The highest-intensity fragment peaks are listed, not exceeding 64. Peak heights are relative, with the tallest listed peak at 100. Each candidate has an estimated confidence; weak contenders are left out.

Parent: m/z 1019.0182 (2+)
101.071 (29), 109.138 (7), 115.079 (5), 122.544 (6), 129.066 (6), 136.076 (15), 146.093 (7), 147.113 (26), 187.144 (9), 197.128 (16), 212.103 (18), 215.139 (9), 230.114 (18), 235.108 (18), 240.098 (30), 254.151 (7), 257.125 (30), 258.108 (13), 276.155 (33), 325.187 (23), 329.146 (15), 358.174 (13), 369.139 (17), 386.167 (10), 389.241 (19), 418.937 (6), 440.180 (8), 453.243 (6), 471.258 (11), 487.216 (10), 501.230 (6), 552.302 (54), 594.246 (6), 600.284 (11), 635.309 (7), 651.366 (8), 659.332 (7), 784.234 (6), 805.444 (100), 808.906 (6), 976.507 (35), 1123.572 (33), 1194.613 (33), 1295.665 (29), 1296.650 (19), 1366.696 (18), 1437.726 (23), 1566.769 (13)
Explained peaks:
147.11  y1
276.16  y2
389.24  y3
552.30  y4
651.37  y5
805.44  y7
976.51  y9
1123.57  y10
1194.61  y11
1295.67  y12
1366.70  y13
1437.73  y14
1566.77  y15
215.14  b2
471.26  b4
197.13  b2-H2O
325.19  b3-H2O
453.24  b4-H2O
187.14  a2
212.10  NP internal
230.11  TQ internal
240.10  QE-H2O internal
254.15  PGV internal
257.13  QQ internal
258.11  QE internal
329.15  QEA internal
358.17  TQQ internal
386.17  QQE internal
487.22  TQQE internal
101.07  Imm-Q
136.08  Imm-Y
Best match: ITQQEAATAFGNPGVYIEK
Confidence: firm
Mods: none; Calculated monoisotopic mass: 2036.0215 Da; Error: +0.2 ppm; Explained intensity: 83%; Backbone bonds with an ion: 14 of 18; From protein: Biotin carboxylase 1 (accC1, P49787); Measured neutral mass: 2036.022 Da; Order not shown by the fragments: I1-T2, G11-N12, P13-G14

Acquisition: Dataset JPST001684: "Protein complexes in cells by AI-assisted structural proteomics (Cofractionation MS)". Origin (species): Bacillus subtilis subsp. subtilis str. 168. Recorded for this sample: strain: 168. Proteins were cut into peptides with trypsin. Instrument for these spectra: Q Exactive.